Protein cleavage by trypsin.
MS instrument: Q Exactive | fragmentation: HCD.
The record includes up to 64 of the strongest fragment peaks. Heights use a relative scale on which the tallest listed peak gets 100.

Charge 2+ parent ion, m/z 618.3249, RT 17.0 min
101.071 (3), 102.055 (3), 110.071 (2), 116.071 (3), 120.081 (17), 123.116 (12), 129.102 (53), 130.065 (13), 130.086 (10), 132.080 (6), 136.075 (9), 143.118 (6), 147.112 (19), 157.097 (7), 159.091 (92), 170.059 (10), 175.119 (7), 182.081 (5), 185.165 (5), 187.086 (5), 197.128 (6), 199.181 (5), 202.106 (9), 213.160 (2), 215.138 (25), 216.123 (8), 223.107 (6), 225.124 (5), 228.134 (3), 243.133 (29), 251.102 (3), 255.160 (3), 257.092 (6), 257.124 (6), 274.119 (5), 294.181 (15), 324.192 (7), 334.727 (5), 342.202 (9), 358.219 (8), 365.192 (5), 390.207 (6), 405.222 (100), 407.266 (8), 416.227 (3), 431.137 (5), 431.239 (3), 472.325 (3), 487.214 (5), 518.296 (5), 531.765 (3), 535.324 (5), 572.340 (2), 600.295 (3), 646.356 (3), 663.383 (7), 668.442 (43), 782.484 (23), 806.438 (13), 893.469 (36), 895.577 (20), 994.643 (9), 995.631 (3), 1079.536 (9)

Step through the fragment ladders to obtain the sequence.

The precursor at m/z 618.3249 with charge 2+ has a neutral mass of 1234.635 Da.

y ions read from the C-terminal end; the starting point is water plus a proton (19.018):
y1 147.112: +128.094 = K
y2 294.181: +147.069 = F
y3 407.266: +113.085 = L/I
y4 535.324: +128.058 = Q
y5 663.383: +128.059 = Q
y6 806.438: +143.055 = E(+14.02)
y7 893.469: +87.031 = S
y8 1079.536: +186.067 = W
End of the y ladder to MH+: 156.11 = a gap that could be R, or G + V

Result: {156.11}WSE[+14.0157]QQLFK, incomplete where a mass is shown. L stands for leucine or isoleucine, which have the same mass.

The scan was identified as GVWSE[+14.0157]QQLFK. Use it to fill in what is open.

156.11: GV, 156.090 by calculation
Its calculated mass is 1234.635 Da, and the precursor gives 1234.635.

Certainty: 0.90
Fragment ions: W immonium 159.091, a2 129.102, y7 893.469, y1 147.112, F immonium 120.081, y2 294.181, y6 806.438, y1-NH3 130.086, y8 1079.536, y3 407.266, y5 663.383, b2 157.097, y4 535.324, y4-NH3 518.296, int(SE[+14.0157]QQ) 487.214, y5-NH3 646.356, Q immonium 101.071, y8-NH3(2+) 531.765